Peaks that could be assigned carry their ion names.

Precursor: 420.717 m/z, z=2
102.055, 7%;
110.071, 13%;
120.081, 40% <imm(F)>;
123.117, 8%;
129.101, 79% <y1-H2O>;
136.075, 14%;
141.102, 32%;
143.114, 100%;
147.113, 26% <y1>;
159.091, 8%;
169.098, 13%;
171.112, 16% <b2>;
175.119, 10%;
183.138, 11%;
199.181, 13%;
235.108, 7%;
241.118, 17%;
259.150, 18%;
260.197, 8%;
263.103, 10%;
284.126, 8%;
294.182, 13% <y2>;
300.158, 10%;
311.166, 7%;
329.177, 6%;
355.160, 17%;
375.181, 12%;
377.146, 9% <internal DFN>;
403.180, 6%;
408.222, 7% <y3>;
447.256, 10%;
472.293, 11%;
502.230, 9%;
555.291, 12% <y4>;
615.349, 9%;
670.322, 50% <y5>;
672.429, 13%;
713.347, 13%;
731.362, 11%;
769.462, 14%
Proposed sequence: GLDFNFK [high]
Chemical formula: C40H57N9O11; Monoisotopic mass: 839.4178 Da; Observed mass: 839.419 Da

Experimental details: For digestion, trypsin was used.